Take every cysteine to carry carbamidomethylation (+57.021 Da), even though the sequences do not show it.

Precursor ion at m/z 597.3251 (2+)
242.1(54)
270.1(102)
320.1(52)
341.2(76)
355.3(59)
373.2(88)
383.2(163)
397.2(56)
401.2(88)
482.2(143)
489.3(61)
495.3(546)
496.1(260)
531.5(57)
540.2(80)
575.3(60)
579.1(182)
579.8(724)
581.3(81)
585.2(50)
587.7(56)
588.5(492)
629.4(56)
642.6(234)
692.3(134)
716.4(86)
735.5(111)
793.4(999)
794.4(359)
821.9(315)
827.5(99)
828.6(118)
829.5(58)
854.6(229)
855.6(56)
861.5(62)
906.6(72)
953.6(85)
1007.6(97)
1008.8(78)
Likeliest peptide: VSTLPTVYGEK - 99%
Mods: none
Molecular formula: C54H88N12O18
Theoretical neutral mass: 1192.6340 Da
Precursor error: +1.4 ppm
Matched intensity: 48%
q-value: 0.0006
Source protein: Type IV pilus assembly protein PilB (HNR31_000420, A0A7W0BX58)
Precursor neutral mass: 1192.636 Da
What each peak is:
270.1: b3-H2O+
373.2: a4+
383.2: b4-H2O+
397.2: y7++
401.2: b4+
495.3: y9-H2O++
581.3: b6-H2O+
588.5: precursor-H2O++
793.4: y7+
794.4: y7+ iso1
861.5: b8+
906.6: y8+
1007.6: y9+
1008.8: y9+ iso1

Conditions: Organism(s): Thermaerobacillus caldiproteolyticus. Recorded for this sample: strain: 1A02591; material: culture supernatant (secretome); medium: casein medium (0.3% casein, 0.2% yeast extract, artificial seawater, pH 7.5); time: 12 h growth at 55°C; extract: TCA/acetone precipitated proteins, trypsin digest; genome: JAEILW000000000. Protease for the digest: trypsin. Precursors were fragmented using CID; instrument: LTQ Orbitrap Elite. Fragments were measured at unit resolution, so match them within 0.5 m/z.